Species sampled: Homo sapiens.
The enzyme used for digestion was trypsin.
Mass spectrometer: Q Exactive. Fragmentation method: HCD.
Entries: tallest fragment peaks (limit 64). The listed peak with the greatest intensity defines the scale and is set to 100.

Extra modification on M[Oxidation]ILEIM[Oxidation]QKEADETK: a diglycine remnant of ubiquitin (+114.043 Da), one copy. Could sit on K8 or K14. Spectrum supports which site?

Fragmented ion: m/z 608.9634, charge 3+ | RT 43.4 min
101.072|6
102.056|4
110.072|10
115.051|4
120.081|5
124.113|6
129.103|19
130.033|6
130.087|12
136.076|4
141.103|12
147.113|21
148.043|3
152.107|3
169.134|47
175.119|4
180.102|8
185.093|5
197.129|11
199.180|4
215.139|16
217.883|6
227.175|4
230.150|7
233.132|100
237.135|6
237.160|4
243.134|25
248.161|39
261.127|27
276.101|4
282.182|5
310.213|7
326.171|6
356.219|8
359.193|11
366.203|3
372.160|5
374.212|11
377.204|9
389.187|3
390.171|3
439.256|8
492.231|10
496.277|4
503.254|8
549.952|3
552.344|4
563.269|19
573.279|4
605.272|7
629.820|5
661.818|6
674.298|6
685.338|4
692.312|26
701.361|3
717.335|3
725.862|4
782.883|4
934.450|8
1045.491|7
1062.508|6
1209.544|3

The site turns out to be K8: M[Oxidation]ILEIM[Oxidation]QK[GG]EADETK. y1+ at 147.113, y2+ at 248.161 and y6+ at 692.312 will fit K8 but will not fit K14.

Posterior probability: 99%
Peak identities: 147.11 y1+, 248.16 y2+, 377.20 y3+, 492.23 y4+, 563.27 y5+, 692.31 y6+, 934.45 y7+, 1062.51 y8+, 1209.54 y9+, 605.27 y9++, 661.82 y10++, 782.88 y12++, 261.13 b2+, 374.21 b3+, 503.25 b4+, 129.10 y1-H2O+, 130.09 y1-NH3+, 230.15 y2-H2O+, 359.19 y3-H2O+, 180.10 y3-H2O++, 674.30 y6-H2O+, 1045.49 y8-NH3+, 573.28 y9-CH4SO++, 629.82 y10-CH4SO++, 717.34 y11-H2O++, 197.13 b2-CH4SO+, 310.21 b3-CH4SO+, 439.26 b4-CH4SO+, 552.34 b5-CH4SO+, 233.13 a2+, 199.18 internal IL-CO, 215.14 internal LE-CO, 227.18 internal IL, 243.13 internal LE, 276.10 internal M[Oxidation]Q, 356.22 internal ILE, 372.16 internal EIM[Oxidation]-H2O, 389.19 internal IM[Oxidation]Q, 390.17 internal EIM[Oxidation], 101.07 immonium Q, 102.06 immonium E